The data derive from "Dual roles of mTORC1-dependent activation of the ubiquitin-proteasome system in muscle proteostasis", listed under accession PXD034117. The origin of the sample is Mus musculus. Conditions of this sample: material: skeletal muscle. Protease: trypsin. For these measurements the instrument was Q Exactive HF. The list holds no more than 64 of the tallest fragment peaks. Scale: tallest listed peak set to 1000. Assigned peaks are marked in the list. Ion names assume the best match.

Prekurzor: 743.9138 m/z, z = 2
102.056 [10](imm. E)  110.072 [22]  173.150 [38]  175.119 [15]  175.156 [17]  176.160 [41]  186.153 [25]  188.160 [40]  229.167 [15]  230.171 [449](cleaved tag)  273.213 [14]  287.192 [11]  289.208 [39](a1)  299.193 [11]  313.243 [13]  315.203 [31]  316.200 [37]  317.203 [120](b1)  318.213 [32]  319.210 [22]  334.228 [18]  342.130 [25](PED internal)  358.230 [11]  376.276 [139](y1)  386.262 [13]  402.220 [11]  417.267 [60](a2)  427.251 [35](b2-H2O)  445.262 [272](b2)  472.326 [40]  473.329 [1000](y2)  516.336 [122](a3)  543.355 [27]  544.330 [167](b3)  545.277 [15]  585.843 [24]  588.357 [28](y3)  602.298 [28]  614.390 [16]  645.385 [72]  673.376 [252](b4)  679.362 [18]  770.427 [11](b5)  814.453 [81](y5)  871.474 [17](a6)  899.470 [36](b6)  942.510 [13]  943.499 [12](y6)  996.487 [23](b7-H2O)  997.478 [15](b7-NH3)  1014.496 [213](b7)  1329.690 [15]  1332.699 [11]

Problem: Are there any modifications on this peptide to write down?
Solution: Yes. On the peptide: a TMT 6/10/11-plex tag on the N-terminus and a TMT 6/10/11-plex tag on K9.

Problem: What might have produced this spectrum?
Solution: [+229.1629]-SQVEPEDPK[+229.1629]
Assignment confidence: almost certain

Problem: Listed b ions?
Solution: b1, b2, b3, b4, b5, b6 and b7.

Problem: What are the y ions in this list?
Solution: y1, y2, y3, y5 and y6.